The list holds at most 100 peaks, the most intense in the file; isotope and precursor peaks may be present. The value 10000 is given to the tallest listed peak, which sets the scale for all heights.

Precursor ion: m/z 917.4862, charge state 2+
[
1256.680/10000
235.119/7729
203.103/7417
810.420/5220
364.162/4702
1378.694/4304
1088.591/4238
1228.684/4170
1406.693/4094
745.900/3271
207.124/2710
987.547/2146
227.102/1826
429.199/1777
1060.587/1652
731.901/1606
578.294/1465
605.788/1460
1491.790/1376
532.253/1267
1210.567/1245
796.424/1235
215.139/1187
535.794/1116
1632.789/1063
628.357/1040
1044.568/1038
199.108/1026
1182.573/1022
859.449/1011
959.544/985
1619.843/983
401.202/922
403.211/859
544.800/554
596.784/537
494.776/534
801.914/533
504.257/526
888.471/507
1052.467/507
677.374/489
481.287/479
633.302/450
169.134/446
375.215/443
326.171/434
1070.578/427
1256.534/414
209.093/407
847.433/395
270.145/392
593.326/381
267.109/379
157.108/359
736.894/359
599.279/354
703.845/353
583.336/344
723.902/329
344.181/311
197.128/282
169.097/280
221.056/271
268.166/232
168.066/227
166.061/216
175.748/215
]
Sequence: RPVQFPYVTPAPHEPV (confident, 99%)
Mods: none
Molecular formula: C87H128N22O22
Bonds covered: 10 of 15
Organism: Mus musculus
Precursor neutral mass: 1832.958 Da
Peaks accounted for: y(2)-H2O = 197.128; y(2) = 215.139; int TPA = 270.145; y(3)-H2O = 326.171; y(3) = 344.181; int PHE = 364.162; int PAPH = 403.211; b(4) = 481.287; int PAPHE = 532.253; b(9)-H2O(2+) = 535.794; b(9)(2+) = 544.800; y(5) = 578.294; b(10)(2+) = 593.326; b(5) = 628.357; b(12)(2+) = 677.374; b(13)-H2O(2+) = 736.894; b(13)(2+) = 745.900; b(14)-NH3(2+) = 801.914; b(14)(2+) = 810.420; y(8) = 847.433; b(7) = 888.471; a(8) = 959.544; b(8) = 987.547; b(9)-H2O = 1070.578; b(9) = 1088.591; a(11) = 1228.684; b(11) = 1256.680; b(14) = 1619.843

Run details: The samples were not digested with a protease. Recorded on Q Exactive.